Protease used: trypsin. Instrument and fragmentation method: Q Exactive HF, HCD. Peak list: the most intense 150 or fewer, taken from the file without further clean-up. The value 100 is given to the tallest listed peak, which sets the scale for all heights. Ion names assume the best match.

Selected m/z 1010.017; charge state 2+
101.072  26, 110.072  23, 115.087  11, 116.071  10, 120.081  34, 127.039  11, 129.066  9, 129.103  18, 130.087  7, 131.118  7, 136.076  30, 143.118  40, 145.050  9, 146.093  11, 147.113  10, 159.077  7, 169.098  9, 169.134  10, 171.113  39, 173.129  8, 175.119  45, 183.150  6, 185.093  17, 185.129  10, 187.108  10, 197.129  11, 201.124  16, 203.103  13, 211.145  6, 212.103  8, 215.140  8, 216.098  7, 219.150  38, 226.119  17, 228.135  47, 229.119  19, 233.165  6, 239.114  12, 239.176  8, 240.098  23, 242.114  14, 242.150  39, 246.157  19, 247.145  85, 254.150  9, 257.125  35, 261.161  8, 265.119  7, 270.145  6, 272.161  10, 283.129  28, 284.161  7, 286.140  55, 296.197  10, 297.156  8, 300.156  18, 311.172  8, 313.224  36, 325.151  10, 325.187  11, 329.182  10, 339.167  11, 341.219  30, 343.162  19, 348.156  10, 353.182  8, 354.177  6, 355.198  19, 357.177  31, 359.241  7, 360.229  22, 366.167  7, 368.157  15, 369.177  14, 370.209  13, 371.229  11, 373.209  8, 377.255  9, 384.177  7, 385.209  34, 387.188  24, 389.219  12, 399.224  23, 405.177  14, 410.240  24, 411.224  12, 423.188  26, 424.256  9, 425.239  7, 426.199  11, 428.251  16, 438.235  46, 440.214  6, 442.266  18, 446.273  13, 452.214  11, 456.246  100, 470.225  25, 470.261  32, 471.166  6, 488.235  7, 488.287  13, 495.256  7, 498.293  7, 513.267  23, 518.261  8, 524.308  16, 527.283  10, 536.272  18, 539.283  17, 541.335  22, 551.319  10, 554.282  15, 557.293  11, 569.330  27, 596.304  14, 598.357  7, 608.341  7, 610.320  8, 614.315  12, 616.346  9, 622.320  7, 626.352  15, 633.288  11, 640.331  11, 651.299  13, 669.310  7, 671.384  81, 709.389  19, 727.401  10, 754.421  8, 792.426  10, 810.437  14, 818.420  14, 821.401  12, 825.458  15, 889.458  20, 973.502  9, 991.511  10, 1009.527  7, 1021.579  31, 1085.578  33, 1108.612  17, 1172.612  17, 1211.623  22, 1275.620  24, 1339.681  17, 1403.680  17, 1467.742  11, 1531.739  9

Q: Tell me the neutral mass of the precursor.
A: The expression (m/z − 1.00728) × 2 evaluates to 2018.019 Da.

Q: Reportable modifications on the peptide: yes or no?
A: Yes. Mods: oxidation on M12.

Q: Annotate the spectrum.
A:
m/z 175.12: y1 +R
m/z 246.16: y2 +A
m/z 359.24: y3 +L
m/z 446.27: y4 +S
m/z 671.38: y6 +PQ
m/z 818.42: y7 +M(+15.99)
m/z 889.46: y8 +A
m/z 1085.58: y10 +PV
m/z 1172.61: y11 +S
m/z 1275.62: y12 +C
m/z 1403.68: y13 +Q
m/z 1531.74: y14 +Q
m/z 247.15: b2 +VF
m/z 360.23: b3 +L
m/z 488.29: b4 +Q
m/z 616.35: b5 +Q
m/z 754.42: y7-CH4SO
m/z 825.46: y8-CH4SO
m/z 1021.58: y10-CH4SO
m/z 1108.61: y11-CH4SO
m/z 1211.62: y12-CH4SO
m/z 1339.68: y13-CH4SO
m/z 1467.74: y14-CH4SO
m/z 821.40: y15-H2O^2+
m/z 219.15: a2
m/z 254.15: SLA-H2O internal
m/z 272.16: SLA internal
m/z 284.16: SPV internal
m/z 311.17: QSL-H2O internal
m/z 329.18: QSL internal
m/z 355.20: SPVA internal
m/z 370.21: LQQ internal
m/z 389.22: FLQ internal
m/z 101.07: imm Q
m/z 120.08: imm F

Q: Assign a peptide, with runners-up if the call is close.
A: {"VFLQQQCSPVAM(+15.99)PQSLAR": "99%"}

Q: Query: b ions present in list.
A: b2, b3, b4 and b5.

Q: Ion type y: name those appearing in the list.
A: y1, y2, y3, y4, y6, y7, y8, y10, y11, y12, y13 and y14.

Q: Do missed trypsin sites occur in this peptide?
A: Zero.

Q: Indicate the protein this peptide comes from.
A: LMW-s HS1 (HARU48K, Q75ZV9, Triticum aestivum), residues 237 to 254; it is shared, with other genes numbering 52.